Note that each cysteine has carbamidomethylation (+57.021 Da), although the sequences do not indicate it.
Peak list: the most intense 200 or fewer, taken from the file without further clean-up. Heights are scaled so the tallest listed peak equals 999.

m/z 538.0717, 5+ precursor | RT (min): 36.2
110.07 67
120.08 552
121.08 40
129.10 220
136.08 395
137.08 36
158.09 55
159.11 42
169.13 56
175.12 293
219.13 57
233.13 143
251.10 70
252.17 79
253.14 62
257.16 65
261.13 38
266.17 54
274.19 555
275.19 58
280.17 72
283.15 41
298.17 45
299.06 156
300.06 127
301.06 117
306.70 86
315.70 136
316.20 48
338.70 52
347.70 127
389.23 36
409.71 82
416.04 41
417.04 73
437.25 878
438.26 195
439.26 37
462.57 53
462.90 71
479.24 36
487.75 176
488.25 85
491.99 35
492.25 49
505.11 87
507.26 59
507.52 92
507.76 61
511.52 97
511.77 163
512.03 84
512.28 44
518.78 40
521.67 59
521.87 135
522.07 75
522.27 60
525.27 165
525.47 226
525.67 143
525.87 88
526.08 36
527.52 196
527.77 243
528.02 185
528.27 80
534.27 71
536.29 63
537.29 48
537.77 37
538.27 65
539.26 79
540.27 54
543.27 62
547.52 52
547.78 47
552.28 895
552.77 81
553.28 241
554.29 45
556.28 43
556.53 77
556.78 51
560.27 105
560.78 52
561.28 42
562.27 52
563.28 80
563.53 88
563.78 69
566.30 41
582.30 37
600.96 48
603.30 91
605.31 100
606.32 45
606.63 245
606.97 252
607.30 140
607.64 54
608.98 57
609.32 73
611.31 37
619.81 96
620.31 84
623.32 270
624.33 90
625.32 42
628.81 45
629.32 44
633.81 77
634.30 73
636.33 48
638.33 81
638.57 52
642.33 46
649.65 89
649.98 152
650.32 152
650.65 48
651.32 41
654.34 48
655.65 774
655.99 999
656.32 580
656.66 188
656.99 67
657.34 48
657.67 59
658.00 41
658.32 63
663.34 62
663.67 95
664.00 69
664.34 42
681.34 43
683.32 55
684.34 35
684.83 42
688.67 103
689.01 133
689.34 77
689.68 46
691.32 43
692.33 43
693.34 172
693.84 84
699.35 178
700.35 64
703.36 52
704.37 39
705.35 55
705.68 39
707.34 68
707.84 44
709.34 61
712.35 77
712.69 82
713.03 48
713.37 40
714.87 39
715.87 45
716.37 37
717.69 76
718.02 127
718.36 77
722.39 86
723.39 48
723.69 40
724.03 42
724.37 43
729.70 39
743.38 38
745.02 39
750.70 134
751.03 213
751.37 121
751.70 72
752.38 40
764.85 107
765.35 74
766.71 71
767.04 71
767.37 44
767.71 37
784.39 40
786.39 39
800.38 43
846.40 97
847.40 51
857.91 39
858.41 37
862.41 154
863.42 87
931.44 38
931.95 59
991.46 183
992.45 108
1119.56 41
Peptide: M(ox)LKFSVFYRNQHKEYFDYVR
How sure: 0.99
Modifications: oxidation on M1; Error: +2.2 ppm; Cleavages seen: 15 of 19; Protein match: Phytanoyl-CoA hydroxylase-interacting protein-like (PHYHIPL, Q96FC7); Residues whose order the peaks leave open: M1-L2, Y8-Q11
Peak identities: {"175.12": "y_1", "274.19": "y_2", "437.25": "y_3", "219.13": "y_3^2+", "552.28": "y_4", "699.35": "y_5", "862.41": "y_6", "991.46": "y_7", "1119.56": "y_8", "560.27": "y_8^2+", "628.81": "y_9^2+", "606.63": "y_13^3+", "655.65": "y_14^3+", "688.67": "y_15^3+", "717.69": "y_16^3+", "766.71": "y_17^3+", "261.13": "b_2", "536.29": "b_4", "623.32": "b_5", "722.39": "b_6", "715.87": "b_11^2+", "608.98": "b_14^3+", "663.34": "b_15^3+", "712.35": "b_16^3+", "750.70": "b_17^3+", "158.09": "y_1-17", "257.16": "y_2-17", "534.27": "y_4-18", "681.34": "y_5-18", "619.81": "y_9-18^2+", "605.31": "b_5-18", "507.76": "b_8-18^2+", "233.13": "a_2", "525.27": "p-64^5+", "110.07": "imm(H)", "120.08": "imm(F)", "136.08": "imm(Y)", "121.08": "imm(F) isotope", "137.08": "imm(Y) isotope", "275.19": "y_2 isotope", "438.26": "y_3 isotope", "439.26": "y_3 2nd isotope", "525.47": "p-64^5+ isotope", "525.67": "p-64^5+ 2nd isotope", "525.87": "p-64^5+ 3rd isotope", "553.28": "y_4 isotope", "554.29": "y_4 2nd isotope", "560.78": "y_8^2+ isotope", "561.28": "y_8^2+ 2nd isotope", "606.32": "b_5-18 isotope", "606.97": "y_13^3+ isotope", "607.30": "y_13^3+ 2nd isotope", "609.32": "b_14^3+ isotope", "620.31": "y_9-18^2+ isotope", "624.33": "b_5 isotope", "655.99": "y_14^3+ isotope", "656.32": "y_14^3+ 2nd isotope", "656.66": "y_14^3+ 3rd isotope", "689.01": "y_15^3+ isotope", "689.34": "y_15^3+ 2nd isotope", "689.68": "y_15^3+ 3rd isotope", "700.35": "y_5 isotope", "712.69": "b_16^3+ isotope", "713.03": "b_16^3+ 2nd isotope", "713.37": "b_16^3+ 3rd isotope", "718.02": "y_16^3+ isotope", "718.36": "y_16^3+ 2nd isotope", "723.39": "b_6 isotope", "751.03": "b_17^3+ isotope", "751.37": "b_17^3+ 2nd isotope", "751.70": "b_17^3+ 3rd isotope", "767.04": "y_17^3+ isotope", "767.37": "y_17^3+ 2nd isotope", "767.71": "y_17^3+ 3rd isotope", "863.42": "y_6 isotope", "992.45": "y_7 isotope"}

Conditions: organism=Homo sapiens. Protease for the digest: trypsin. Ion dissociation was performed by HCD.